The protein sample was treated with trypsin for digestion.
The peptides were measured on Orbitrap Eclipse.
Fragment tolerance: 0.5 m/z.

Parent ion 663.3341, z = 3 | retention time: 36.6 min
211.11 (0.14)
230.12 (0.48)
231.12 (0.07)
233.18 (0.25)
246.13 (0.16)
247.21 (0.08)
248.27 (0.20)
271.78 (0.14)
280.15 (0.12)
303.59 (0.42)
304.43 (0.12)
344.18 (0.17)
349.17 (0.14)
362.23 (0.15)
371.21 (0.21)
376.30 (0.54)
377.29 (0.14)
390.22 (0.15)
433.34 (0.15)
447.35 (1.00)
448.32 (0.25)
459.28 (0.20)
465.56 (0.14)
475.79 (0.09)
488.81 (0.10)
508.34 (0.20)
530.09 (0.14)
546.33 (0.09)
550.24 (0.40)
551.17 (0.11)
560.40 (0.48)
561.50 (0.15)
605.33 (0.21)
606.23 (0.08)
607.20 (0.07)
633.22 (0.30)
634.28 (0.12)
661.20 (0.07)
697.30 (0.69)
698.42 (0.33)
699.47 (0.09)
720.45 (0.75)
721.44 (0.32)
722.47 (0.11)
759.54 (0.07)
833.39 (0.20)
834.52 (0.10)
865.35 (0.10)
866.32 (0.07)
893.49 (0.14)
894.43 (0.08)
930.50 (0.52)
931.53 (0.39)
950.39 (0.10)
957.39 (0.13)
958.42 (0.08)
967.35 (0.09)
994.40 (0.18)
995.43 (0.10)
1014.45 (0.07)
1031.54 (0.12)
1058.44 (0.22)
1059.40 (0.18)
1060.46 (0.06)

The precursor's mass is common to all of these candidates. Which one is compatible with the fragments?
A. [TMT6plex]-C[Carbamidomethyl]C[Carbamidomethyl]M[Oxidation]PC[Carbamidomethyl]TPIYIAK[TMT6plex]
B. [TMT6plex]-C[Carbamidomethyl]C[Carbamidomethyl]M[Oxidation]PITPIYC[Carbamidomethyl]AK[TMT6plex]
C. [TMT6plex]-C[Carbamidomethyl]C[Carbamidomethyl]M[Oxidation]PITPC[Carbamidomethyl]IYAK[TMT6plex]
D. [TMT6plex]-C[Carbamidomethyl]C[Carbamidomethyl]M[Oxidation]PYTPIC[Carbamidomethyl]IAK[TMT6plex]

Pick D, [TMT6plex]-C[Carbamidomethyl]C[Carbamidomethyl]M[Oxidation]PYTPIC[Carbamidomethyl]IAK[TMT6plex]. Counting the matched b and y ions gives 7 for A, 7 for B, 6 for C and 13 for D.

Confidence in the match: firm
Peak labels: {"y1+": 376.30, "y2+": 447.35, "y3+": 560.40, "y4+": 720.45, "y5+": 833.39, "y6+": 930.50, "y7+": 1031.54, "b1+": 390.22, "b2+": 550.24, "b3+": 697.30, "b5+": 957.39, "b6+": 1058.44, "a1+": 362.23, "y1+ M+1": 377.29, "y2+ M+1": 448.32, "b2+ M+1": 551.17, "y3+ M+1": 561.50, "b3+ M+1": 698.42, "y4+ M+1": 721.44, "y5+ M+1": 834.52, "y6+ M+1": 931.53, "b5+ M+1": 958.42, "b6+ M+1": 1059.40}